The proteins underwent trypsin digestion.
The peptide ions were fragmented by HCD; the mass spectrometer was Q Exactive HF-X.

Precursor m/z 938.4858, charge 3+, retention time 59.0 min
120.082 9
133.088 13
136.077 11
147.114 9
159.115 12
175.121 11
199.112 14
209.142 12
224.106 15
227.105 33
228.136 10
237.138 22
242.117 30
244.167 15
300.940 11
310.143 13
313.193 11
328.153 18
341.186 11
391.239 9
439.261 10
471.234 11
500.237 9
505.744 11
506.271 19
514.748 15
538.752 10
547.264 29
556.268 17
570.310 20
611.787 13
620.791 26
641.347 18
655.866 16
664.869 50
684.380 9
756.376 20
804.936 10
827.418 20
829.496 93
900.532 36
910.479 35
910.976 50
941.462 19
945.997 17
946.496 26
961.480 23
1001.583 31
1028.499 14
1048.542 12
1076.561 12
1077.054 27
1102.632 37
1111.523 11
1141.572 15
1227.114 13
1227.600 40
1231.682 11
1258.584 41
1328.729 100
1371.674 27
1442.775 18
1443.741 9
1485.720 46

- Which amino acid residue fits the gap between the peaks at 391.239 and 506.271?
  The distance between the peaks is 115.032, which fits the residue mass of aspartate (D), 115.027.

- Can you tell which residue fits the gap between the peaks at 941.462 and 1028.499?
  Gap: 87.037 | Match: serine (S) | Residue mass: 87.032

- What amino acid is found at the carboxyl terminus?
  That is lysine (K).

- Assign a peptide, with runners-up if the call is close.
  HVLGYADANSTELNPETTAPIIDLMK (99%)

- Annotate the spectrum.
  y1+ = 147.11 | y3+ = 391.24 | y4+ = 506.27 | y7+ = 829.50 | y8+ = 900.53 | y9+ = 1001.58 | y10+ = 1102.63 | y11+ = 1231.68 | y12+ = 1328.73 | y12++ = 664.87 | y13+ = 1442.78 | b2+ = 237.14 | b5+ = 570.31 | b6+ = 641.35 | b7+ = 756.38 | b8+ = 827.42 | b9+ = 941.46 | b9++ = 471.23 | b10+ = 1028.50 | b10++ = 514.75 | b12+ = 1258.58 | b13+ = 1371.67 | b14+ = 1485.72 | y12-H2O++ = 655.87 | b10-H2O++ = 505.74 | b11-H2O+ = 1111.52 | b11-H2O++ = 556.27 | b12-H2O++ = 620.79 | a2+ = 209.14 | int PE-CO = 199.11 | int PE = 227.11 | int LN = 228.14 | int PET-H2O = 310.14 | int PET = 328.15 | int PIID = 439.26 | imm Y = 136.08

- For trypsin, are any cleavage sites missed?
  Missed sites: 0.